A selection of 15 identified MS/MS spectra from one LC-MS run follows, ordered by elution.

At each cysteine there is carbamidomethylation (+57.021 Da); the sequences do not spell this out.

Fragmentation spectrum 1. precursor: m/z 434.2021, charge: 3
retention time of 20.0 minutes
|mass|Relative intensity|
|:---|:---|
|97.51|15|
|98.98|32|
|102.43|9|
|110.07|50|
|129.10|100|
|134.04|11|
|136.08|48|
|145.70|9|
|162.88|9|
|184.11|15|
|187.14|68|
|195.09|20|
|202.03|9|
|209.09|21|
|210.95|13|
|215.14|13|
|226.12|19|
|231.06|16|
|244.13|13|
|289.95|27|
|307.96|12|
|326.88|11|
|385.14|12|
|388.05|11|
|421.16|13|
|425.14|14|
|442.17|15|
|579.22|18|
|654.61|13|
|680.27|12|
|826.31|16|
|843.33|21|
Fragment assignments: 110.07: Imm-H | 134.04: y1 | 136.08: Imm-Y | 226.12: b2-H2O | 231.06: y2-NH3 | 244.13: b2 | 385.14: y3 | 425.14: y4-NH3 | 442.17: y4 | 579.22: y5 | 680.27: y6 | 826.31: y7-NH3 | 843.33: y7
Match: DKTLYTHGHND
Chance of being right: 98%
Intensity explained: 39%
Bonds covered: 7 of 10

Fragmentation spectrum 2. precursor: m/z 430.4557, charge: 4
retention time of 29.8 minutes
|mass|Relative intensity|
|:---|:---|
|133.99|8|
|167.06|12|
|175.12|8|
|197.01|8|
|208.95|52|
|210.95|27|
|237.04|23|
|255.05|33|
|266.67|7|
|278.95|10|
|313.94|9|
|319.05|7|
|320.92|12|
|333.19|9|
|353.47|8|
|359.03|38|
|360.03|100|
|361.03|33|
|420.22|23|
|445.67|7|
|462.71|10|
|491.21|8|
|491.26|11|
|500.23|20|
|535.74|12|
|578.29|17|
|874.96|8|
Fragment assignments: 175.12: y1 | 333.19: y3 | 420.22: y4 | 462.71: b9-H2O(2+) | 491.26: y5 | 500.23: b10(2+) | 535.74: b11(2+) | 578.29: y6
Match: THRNAGSMSGAASASASR
Chance of being right: 90%
Intensity explained: 21%
Bonds covered: 7 of 17

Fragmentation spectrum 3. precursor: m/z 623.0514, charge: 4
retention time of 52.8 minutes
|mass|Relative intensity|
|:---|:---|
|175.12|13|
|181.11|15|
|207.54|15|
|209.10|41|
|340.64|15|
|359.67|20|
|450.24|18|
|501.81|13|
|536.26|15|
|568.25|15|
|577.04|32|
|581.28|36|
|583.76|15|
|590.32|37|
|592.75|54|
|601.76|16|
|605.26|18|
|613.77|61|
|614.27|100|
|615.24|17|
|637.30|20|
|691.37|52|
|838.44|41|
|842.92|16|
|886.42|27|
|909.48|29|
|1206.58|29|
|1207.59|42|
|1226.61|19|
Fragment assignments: 175.12: y1 | 181.11: a2 | 209.10: b2 | 359.67: b7(2+) | 450.24: b5 | 568.25: b12(2+) | 581.28: b6 | 590.32: y5 | 691.37: y6 | 838.44: y7 | 842.92: y16(2+) | 886.42: y17(2+) | 909.48: y8 | 1226.61: y11
Match: HAAAVMHSESGGKTSEAFTGETKR
Chance of being right: 99%
Intensity explained: 45%
Bonds covered: 12 of 23

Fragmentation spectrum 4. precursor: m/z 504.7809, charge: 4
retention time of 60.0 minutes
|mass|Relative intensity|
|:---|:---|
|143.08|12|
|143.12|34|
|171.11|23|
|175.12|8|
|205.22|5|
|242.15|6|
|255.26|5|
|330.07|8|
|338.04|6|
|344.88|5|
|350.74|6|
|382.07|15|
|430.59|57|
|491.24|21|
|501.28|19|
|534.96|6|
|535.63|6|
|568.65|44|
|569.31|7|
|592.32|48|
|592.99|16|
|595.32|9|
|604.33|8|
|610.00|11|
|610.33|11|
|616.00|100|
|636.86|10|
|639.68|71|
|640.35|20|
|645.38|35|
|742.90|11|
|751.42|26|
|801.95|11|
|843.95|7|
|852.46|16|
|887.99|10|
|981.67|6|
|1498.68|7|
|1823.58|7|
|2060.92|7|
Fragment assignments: 143.08: int(AA) | 143.12: a2 | 171.11: b2 | 175.12: y1 | 242.15: b3 | 430.59: y10(3+) | 501.28: y12(3+) | 534.96: y13(3+) | 568.65: y14(3+) | 592.32: y15(3+) | 616.00: y16(3+) | 636.86: y10-NH3(2+) | 639.68: y17(3+) | 645.38: y10(2+) | 742.90: y12-NH3(2+) | 751.42: y12(2+) | 801.95: y13(2+) | 843.95: y14-NH3(2+) | 852.46: y14(2+) | 887.99: y15(2+)
Match: VAAATTPDKPRREFTSLR
Chance of being right: 90%
Intensity explained: 75%
Bonds covered: 8 of 17

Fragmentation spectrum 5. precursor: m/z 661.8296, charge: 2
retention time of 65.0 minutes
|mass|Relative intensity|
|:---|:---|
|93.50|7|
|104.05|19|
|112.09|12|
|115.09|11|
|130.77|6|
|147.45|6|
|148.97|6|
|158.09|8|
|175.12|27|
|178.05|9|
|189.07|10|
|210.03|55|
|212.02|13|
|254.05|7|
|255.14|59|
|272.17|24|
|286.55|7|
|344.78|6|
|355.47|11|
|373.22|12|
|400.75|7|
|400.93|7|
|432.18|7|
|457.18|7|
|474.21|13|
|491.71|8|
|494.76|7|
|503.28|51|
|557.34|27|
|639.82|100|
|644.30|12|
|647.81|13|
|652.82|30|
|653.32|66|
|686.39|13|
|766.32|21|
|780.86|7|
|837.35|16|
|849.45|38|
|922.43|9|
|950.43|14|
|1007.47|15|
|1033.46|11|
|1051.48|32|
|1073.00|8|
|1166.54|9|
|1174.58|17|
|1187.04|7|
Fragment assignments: 104.05: Imm-M | 112.09: Imm-R-NH3 | 158.09: y1-NH3 | 175.12: y1 | 189.07: b2 | 255.14: y2-NH3 | 272.17: y2 | 373.22: y3 | 457.18: b4-NH3 | 474.21: b4 | 494.76: y8-NH3(2+) | 503.28: y8(2+) | 557.34: y5 | 652.82: precursor-H2O(2+) | 653.32: precursor-NH3(2+) | 686.39: y6 | 766.32: b6 | 837.35: b7 | 849.45: y7 | 950.43: b8 | 1051.48: b9 | 1174.58: y10-NH3
Match: MGERYEALTPR
Chance of being right: 99%
Intensity explained: 59%
Bonds covered: 9 of 10

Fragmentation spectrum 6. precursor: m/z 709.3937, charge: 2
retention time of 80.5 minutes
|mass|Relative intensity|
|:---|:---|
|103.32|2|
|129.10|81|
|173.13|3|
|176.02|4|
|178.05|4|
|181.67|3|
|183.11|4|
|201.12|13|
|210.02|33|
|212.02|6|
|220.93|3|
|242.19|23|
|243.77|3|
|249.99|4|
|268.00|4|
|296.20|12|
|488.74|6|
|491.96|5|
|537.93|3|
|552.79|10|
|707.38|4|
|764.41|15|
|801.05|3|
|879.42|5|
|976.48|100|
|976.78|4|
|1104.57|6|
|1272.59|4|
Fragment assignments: 173.13: a2 | 183.11: b2-H2O | 201.12: b2 | 242.19: int(IK) | 296.20: b3-H2O | 488.74: y10(2+) | 552.79: y11(2+) | 707.38: y7 | 764.41: y8 | 879.42: y9 | 976.48: y10 | 1104.57: y11
Match: VTIKPDGTVAFGGR
Chance of being right: 90%
Intensity explained: 55%
Bonds covered: 6 of 13

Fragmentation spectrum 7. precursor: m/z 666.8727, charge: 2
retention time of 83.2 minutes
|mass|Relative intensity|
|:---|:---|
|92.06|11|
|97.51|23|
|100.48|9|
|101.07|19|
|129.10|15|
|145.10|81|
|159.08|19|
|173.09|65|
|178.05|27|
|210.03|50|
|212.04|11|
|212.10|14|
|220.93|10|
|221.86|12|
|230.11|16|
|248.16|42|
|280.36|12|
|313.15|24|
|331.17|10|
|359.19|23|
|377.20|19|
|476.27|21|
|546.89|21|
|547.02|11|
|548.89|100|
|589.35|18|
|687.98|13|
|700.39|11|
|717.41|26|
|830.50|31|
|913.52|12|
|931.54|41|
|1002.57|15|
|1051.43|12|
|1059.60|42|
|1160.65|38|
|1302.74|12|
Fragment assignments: 101.07: Imm-Q | 129.10: y1-H2O | 145.10: a2 | 159.08: int(TG) | 173.09: b2 | 212.10: int(ATG-H2O) | 230.11: int(ATG) | 248.16: y2 | 313.15: b4-H2O | 331.17: b4 | 359.19: y3-H2O | 377.20: y3 | 476.27: y4 | 589.35: y5 | 700.39: y6-NH3 | 717.41: y6 | 830.50: y7 | 913.52: y8-H2O | 931.54: y8 | 1002.57: y9 | 1059.60: y10 | 1160.65: y11
Match: TATGATLQLVETK
Chance of being right: 99%
Intensity explained: 64%
Bonds covered: 10 of 12

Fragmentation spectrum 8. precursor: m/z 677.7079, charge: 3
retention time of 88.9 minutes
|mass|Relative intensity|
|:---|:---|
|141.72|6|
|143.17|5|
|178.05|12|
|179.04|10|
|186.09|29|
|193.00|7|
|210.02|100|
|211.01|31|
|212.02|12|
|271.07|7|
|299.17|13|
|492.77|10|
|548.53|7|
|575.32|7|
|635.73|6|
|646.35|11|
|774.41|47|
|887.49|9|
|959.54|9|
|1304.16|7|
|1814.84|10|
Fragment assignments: 186.09: b2 | 299.17: b3 | 492.77: y11(2+) | 575.32: y6 | 646.35: y7 | 774.41: y9 | 887.49: y10
Match: ANIVKKMDFPIGAAGNASVK
Chance of being right: 90%
Intensity explained: 35%
Bonds covered: 7 of 19
Organism: Trypanosoma cruzi

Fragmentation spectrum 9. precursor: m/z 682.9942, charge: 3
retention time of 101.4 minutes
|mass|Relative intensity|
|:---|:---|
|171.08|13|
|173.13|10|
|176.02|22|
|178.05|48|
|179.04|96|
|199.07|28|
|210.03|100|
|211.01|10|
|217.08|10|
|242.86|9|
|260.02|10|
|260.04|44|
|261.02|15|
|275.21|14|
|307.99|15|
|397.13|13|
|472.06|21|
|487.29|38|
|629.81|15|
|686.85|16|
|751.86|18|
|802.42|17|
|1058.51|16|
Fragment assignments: 199.07: b2-H2O | 217.08: b2 | 275.21: y2 | 487.29: y4 | 629.81: y11(2+) | 686.85: y12(2+) | 1058.51: y9
Match: ESESLENSLEQGAWPDKK
Chance of being right: 90%
Intensity explained: 23%
Bonds covered: 6 of 17

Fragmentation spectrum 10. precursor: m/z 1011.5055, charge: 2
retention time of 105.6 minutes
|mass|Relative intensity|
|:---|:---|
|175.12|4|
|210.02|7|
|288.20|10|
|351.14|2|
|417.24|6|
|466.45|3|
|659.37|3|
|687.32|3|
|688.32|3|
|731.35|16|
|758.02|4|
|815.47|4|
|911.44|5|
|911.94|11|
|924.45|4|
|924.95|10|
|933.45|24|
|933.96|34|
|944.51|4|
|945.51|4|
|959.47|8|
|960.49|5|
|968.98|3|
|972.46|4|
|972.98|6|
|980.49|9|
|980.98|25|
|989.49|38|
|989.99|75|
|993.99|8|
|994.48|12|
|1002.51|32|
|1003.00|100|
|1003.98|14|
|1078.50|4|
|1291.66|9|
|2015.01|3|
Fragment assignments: 175.12: y1 | 288.20: y2 | 417.24: y3 | 659.37: y5 | 731.35: b6 | 815.47: y6 | 924.45: b15(2+) | 944.51: y7 | 945.51: y7 iso1 | 1002.51: precursor-H2O(2+) | 1003.00: precursor-NH3(2+) | 1078.50: b9 | 1291.66: y10
Match: TPFRNDFAEERLEELR
Chance of being right: 90%
Intensity explained: 39%
Bonds covered: 7 of 15

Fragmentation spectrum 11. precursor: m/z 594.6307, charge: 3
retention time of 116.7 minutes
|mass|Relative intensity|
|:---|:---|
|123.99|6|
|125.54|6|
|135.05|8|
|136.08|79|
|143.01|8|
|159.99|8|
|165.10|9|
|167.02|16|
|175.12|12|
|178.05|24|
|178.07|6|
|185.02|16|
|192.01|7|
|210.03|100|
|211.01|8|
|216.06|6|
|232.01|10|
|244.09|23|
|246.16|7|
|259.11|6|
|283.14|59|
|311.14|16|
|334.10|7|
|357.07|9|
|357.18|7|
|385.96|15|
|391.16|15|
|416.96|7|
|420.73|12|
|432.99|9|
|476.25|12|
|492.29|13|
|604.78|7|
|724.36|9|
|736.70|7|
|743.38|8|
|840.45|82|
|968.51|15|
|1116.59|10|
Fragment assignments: 136.08: Imm-Y | 175.12: y1 | 244.09: int(NE) | 246.16: y2 | 283.14: a2 | 311.14: b2 | 357.18: int(LNE) | 391.16: int(NEF) | 420.73: y7(2+) | 476.25: y8-NH3(2+) | 492.29: y4 | 840.45: y7 | 968.51: y8
Match: FYLNEFQPNHFVAR
Chance of being right: 99%
Intensity explained: 51%
Bonds covered: 6 of 13

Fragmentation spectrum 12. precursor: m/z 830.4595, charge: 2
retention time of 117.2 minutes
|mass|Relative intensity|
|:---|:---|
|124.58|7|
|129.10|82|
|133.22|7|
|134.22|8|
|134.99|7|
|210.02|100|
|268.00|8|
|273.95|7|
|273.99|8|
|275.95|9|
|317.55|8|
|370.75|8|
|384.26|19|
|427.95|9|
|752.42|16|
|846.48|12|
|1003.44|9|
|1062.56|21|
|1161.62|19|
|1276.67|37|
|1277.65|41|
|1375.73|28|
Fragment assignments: 129.10: a2 | 384.26: b4 | 752.42: y13(2+) | 846.48: y7 | 1062.56: y9 | 1161.62: y10 | 1276.67: y11 | 1375.73: y12
Match: GVKVDVDTMNVLLTR
Chance of being right: 90%
Intensity explained: 50%
Bonds covered: 6 of 14

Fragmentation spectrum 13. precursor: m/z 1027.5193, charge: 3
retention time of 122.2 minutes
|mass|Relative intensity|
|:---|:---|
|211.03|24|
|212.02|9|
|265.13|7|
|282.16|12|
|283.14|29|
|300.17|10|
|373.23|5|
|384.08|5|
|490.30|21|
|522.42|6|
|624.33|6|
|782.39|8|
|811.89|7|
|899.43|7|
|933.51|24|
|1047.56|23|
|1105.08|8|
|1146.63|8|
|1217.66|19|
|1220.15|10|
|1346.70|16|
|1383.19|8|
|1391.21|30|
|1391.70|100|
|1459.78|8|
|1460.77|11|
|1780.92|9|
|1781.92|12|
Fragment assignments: 282.16: b3-H2O | 283.14: b3-NH3 | 300.17: b3 | 933.51: y8 | 1047.56: y9 | 1146.63: y10 | 1217.66: y11 | 1346.70: y12 | 1459.78: y13 | 1780.92: y16 | 1781.92: y16 iso1
Match: NGKPMDTELLSNPSHLEAVNPVLQGYTR
Chance of being right: 90%
Intensity explained: 38%
Bonds covered: 8 of 27

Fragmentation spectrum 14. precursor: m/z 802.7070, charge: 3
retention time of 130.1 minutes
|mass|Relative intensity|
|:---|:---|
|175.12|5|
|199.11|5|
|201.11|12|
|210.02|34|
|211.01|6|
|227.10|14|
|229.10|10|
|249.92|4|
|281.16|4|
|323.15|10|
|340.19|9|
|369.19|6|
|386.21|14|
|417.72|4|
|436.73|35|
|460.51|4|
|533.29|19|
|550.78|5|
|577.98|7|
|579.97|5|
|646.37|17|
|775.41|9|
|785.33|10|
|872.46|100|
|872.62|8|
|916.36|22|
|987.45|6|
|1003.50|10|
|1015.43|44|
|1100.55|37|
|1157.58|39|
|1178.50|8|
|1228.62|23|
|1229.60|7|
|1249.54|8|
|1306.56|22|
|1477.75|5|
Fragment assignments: 175.12: y1 | 199.11: int(PE-CO) | 201.11: int(PM-CO) | 227.10: int(PE) | 229.10: int(PM) | 323.15: b3 | 340.19: int(PEI) | 369.19: y3-NH3 | 386.21: y3 | 436.73: y7(2+) | 533.29: y4 | 550.78: y9(2+) | 646.37: y5 | 775.41: y6 | 785.33: b7 | 872.46: y7 | 916.36: b8 | 1003.50: y8 | 1015.43: b9 | 1100.55: y9 | 1157.58: y10 | 1178.50: b10 | 1228.62: y11 | 1249.54: b11 | 1306.56: b12
Match: GQHPSYDMVYAGPMPEIFPNR
Chance of being right: 99%
Intensity explained: 84%
Bonds covered: 14 of 20

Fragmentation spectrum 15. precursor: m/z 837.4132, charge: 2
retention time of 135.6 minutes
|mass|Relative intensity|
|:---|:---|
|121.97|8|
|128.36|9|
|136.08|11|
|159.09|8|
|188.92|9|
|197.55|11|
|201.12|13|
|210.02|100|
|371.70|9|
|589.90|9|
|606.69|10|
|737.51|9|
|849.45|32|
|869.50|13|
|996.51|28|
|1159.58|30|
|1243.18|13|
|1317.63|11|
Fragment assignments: 136.08: Imm-Y | 201.12: a2 | 849.45: y7 | 996.51: y8 | 1159.58: y9 | 1317.63: y11
Match: DLQSAYFPLDTFTR
Chance of being right: 90%
Intensity explained: 37%
Bonds covered: 4 of 13
Organism: Trypanosoma cruzi

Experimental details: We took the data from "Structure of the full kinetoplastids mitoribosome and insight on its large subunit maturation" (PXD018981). The study's record names Leishmania tarentolae and Trypanosoma cruzi cruzi. Cleaved with trypsin. Measurements were performed with Q Exactive as the instrument.